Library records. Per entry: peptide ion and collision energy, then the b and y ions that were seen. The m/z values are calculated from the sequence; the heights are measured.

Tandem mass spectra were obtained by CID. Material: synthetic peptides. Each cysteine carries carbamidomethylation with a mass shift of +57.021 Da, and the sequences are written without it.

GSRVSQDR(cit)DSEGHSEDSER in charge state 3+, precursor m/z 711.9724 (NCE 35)
304.162 10 y2
308.164 10 b6²⁺
391.194 649 y3
400.230 30 b4
430.181 240 y7²⁺
458.691 230 y8²⁺
487.262 30 b5
501.734 20 b9²⁺
506.221 150 y4
523.213 80 y9²⁺
545.250 20 b10²⁺
566.729 929 y10²⁺
615.321 280 b6
624.242 999 y11²⁺
635.263 200 y5
702.785 969 y12²⁺
706.811 579 b13²⁺
722.295 739 y6
730.348 639 b7
750.327 80 b14²⁺
760.298 30 y13²⁺
814.848 50 b15²⁺
824.328 20 y14²⁺
859.354 160 y7
867.844 20 y15²⁺
872.362 490 b16²⁺
887.433 40 b8
916.375 260 y8
917.378 200 y16²⁺
980.399 140 b18²⁺
1002.460 350 b9
1045.418 70 y9
1089.492 30 b10
1132.450 130 y10
1218.535 160 b11
1247.477 180 y11
1275.556 40 b12

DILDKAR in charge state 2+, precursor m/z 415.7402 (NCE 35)
175.119 30 y1
229.118 310 b2
245.143 10 y4²⁺
246.156 60 y2
293.166 30 b5²⁺
301.685 599 y5²⁺
342.202 40 b3
358.227 490 y6²⁺
374.251 310 y3
457.229 50 b4
489.278 539 y4
585.324 30 b5
602.362 999 y5
656.361 20 b6

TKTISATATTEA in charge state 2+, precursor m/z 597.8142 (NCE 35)
219.098 130 y2
230.150 190 b2
301.679 50 b6²⁺
320.145 280 y3
331.198 60 b3
387.721 20 b8²⁺
421.193 290 y4
438.245 30 b9²⁺
444.282 639 b4
488.769 80 b10²⁺
492.230 400 y5
531.314 420 b5
553.290 999 b11²⁺
602.351 60 b6
664.315 260 y7
703.398 709 b7
751.347 569 y8
774.436 579 b8
864.431 100 y9
875.483 569 b9
965.479 290 y10
976.531 589 b10
1105.573 20 b11

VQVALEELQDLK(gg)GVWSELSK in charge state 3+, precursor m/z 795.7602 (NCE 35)
228.134 20 b2
327.203 60 b3
347.229 10 y3
398.240 20 b4
476.271 10 y4
511.324 30 b5
563.304 50 y5
574.309 70 y9²⁺
630.851 40 y10²⁺
640.366 30 b6
688.364 40 y11²⁺
740.904 10 b12²⁺
749.383 140 y6
752.394 20 y12²⁺
769.409 30 b7
808.936 50 y13²⁺
848.451 30 y7
873.457 60 y14²⁺
882.493 30 b8
905.473 200 y8
937.978 130 y15²⁺
1010.552 20 b9
1079.573 999 y18²⁺
1125.579 20 b10
1143.602 20 y19²⁺
1147.611 30 y9
1238.663 30 b11
1260.695 10 y10
1375.722 10 y11

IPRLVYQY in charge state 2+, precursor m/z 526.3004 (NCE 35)
182.081 240 y1
211.144 10 b2
310.140 120 y2
367.245 60 b3
371.734 50 b6²⁺
435.763 999 b7²⁺
469.758 150 y7²⁺
473.203 230 y3
480.329 50 b4
572.271 10 y4
579.398 559 b5
685.356 30 y5
742.461 450 b6
841.457 40 y6
870.520 599 b7
938.509 80 y7

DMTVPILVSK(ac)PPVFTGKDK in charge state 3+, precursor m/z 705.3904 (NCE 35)
247.075 20 b2
348.122 30 b3
447.256 40 y4
494.777 20 y9²⁺
579.830 20 y10²⁺
623.346 30 y11²⁺
672.880 20 y12²⁺
729.422 10 y13²⁺
834.490 999 y15²⁺
884.024 90 y16²⁺
934.548 280 y17²⁺
988.546 10 y9

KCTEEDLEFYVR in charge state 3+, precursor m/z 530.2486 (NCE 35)
175.119 138 y1
219.129 448 y3²⁺
274.187 172 y2
292.663 241 y4²⁺
357.184 103 y5²⁺
382.150 103 b6²⁺
390.181 34 b3
413.727 103 y6²⁺
437.251 517 y3
438.692 482 b7²⁺
471.240 34 y7²⁺
503.213 827 b8²⁺
519.223 138 b4
576.747 448 b9²⁺
584.319 999 y4
648.266 69 b5
658.279 207 b10²⁺
707.813 172 b11²⁺
713.362 448 y5
730.822 207 y11²⁺
763.293 276 b6
876.377 207 b7
1005.419 138 b8

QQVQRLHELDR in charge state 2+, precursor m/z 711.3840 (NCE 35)
257.124 20 b2
290.146 30 y2
356.193 30 b3
403.230 310 y3
469.762 20 y7²⁺
484.251 10 b4
510.273 30 b8²⁺
532.273 110 y4
533.791 40 y8²⁺
566.815 40 b9²⁺
583.325 50 y9²⁺
624.328 110 b10²⁺
640.353 80 b5
647.355 70 y10²⁺
669.331 170 y5
753.437 50 b6
782.416 180 y6
890.495 100 b7
1019.538 290 b8
1132.622 40 b9
1247.649 999 b10

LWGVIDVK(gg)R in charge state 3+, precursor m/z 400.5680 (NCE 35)
175.119 80 y1
209.132 20 y2²⁺
258.666 150 y3²⁺
300.171 460 b2
316.180 60 y4²⁺
357.192 80 b3
372.722 569 y5²⁺
417.257 200 y2
422.256 60 y6²⁺
450.767 999 y7²⁺
456.261 90 b4
513.293 10 b8²⁺
516.325 100 y3
543.806 400 y8²⁺
569.345 40 b5
631.352 150 y4
684.372 90 b6
744.436 80 y5

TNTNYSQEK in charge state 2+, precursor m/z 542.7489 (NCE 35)
216.098 390 b2
276.155 120 y2
317.146 120 b3
384.680 10 y6²⁺
404.214 90 y3
431.188 80 b4
435.204 70 y7²⁺
491.246 450 y4
492.225 160 y8²⁺
594.252 210 b5
654.309 360 y5
681.284 40 b6
768.352 350 y6
809.342 50 b7
869.400 999 y7
938.385 60 b8
983.443 20 y8